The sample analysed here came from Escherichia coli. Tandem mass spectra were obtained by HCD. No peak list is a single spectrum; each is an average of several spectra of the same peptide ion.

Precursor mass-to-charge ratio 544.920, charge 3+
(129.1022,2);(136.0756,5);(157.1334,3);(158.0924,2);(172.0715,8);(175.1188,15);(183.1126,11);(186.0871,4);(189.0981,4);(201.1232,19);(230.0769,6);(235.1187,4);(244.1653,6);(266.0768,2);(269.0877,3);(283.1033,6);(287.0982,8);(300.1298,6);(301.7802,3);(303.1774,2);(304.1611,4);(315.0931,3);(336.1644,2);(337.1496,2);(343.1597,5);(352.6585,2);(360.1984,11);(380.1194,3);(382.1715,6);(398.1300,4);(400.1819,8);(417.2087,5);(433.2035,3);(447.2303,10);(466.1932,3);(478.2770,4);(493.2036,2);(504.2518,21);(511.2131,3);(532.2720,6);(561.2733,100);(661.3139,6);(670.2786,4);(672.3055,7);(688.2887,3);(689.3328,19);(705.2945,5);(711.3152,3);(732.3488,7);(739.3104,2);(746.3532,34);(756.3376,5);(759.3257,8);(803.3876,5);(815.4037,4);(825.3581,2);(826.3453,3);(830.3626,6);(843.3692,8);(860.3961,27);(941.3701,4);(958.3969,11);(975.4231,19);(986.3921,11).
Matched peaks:
y1 175.1188
y2 304.1611
y3 433.2035
y4 532.2720
y5 661.3139
y6 732.3488
y7 803.3876
b5 688.2887
b6 759.3257
b7 830.3626
y1-17 158.0924
b5-18 670.2786
Proposed peptide: [Carbamidomethyl]-REEESAAAAEVEER (50%) / RE[Carbamidomethyl]EESAAAAEVEER (20%) / REEE[Carbamidomethyl]SAAAAEVEER (10%) / REE[Carbamidomethyl]ESAAAAEVEER (10%)
Taxon: Escherichia coli